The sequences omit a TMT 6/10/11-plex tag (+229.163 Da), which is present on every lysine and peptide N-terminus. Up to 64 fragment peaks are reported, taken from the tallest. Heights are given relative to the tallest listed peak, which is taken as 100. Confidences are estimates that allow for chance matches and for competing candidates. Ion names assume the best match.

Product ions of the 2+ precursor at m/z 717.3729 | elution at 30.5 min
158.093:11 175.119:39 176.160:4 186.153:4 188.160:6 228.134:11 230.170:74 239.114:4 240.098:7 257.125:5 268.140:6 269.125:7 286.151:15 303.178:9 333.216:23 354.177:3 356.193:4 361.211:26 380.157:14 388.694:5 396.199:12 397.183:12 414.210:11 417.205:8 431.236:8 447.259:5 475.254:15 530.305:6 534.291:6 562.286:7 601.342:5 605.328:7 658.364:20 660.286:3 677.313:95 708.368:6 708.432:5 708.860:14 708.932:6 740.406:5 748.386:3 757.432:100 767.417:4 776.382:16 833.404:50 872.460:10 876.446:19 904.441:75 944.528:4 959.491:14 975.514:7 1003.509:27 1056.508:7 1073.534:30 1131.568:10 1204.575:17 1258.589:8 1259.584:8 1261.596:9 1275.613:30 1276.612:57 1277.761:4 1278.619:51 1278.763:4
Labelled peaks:
y1-NH3 158.09
y1 175.12
int. VQ 228.13
cleaved tag 230.17
int. QQ 257.13
y2-NH3 286.15
y2 303.18
a1 333.22
int. VQQ 356.19
b1 361.21
y3-NH3 414.21
y3 431.24
a2 447.26
b2 475.25
y4 530.31
a3 534.29
b3 562.29
y5 601.34
y6 658.36
b4-NH3 660.29
b4 677.31
p-H2O++ 708.37
p-NH3++ 708.86
y7-NH3 740.41
a5 748.39
y7 757.43
b5 776.38
b6 833.40
y8 872.46
a7 876.45
b7 904.44
y9 959.49
a8 975.51
b8 1003.51
y10-NH3 1056.51
y10 1073.53
b9 1131.57
Candidate sequences:
1. MNSDVGAVQQR	0.99
Mods: only the fixed ones
Chemical formula: C55[13C]4H101N18[15N]O20S
Matched intensity: 72%
Cleavages seen: 10 of 10
Organism: Drosophila melanogaster
Neutral mass: 1432.731 Da
Residues whose order the peaks leave open: none

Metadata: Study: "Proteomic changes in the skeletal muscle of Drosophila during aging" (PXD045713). In terms of species, the sample is from Drosophila melanogaster. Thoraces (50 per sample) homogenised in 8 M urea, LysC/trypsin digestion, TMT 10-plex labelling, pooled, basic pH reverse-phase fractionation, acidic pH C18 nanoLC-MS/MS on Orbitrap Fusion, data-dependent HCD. Protease for the digest: trypsin. Recorded with HCD fragmentation (instrument: Orbitrap Fusion).